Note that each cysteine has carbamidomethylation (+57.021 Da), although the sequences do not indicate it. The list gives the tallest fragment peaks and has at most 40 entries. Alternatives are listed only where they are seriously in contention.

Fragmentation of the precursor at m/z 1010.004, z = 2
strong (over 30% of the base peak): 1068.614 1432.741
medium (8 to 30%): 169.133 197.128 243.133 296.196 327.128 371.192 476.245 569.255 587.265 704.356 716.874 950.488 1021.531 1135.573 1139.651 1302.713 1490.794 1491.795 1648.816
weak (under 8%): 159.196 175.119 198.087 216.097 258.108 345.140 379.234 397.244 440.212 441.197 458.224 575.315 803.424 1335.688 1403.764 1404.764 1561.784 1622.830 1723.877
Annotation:
* 175.12 = y1 +R
* 476.25 = y4 +TAE
* 575.32 = y5 +V
* 704.36 = y6 +E
* 803.42 = y7 +V
* 950.49 = y8 +F
* 1021.53 = y9 +A
* 1135.57 = y10 +N
* 1335.69 = y12 +SL
* 1432.74 = y13 +P
* 716.87 = y13(2+)
* 1561.78 = y14 +E
* 1648.82 = y15 +S
* 243.13 = b2 +LE
* 371.19 = b3 +Q
* 458.22 = b4 +S
* 587.27 = b5 +E
* 440.21 = b4-18
* 441.20 = b4-17
* 569.26 = b5-18
* 198.09 = internal-QS-18
* 216.10 = internal-QS
* 258.11 = internal-EQ
* 327.13 = internal-EQS-18
* 345.14 = internal-EQS
Hits:
* LEQSEPSLNAFVEVTAER, probability 99%
PTMs: none | Formula: C87H139N23O32 | Theoretical neutral mass: 2017.9956 Da | Share of listed intensity explained: 66% | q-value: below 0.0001 | Neutral mass: 2017.993 Da | Residues whose order the peaks leave open: L1-E2, S7-L8, T15-E17

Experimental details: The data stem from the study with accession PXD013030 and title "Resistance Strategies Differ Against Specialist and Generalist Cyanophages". Sample conditions: organism: Synechococcus; treatment: uninfected. Protein cleavage by trypsin. Instrument and fragmentation method: Q Exactive, HCD.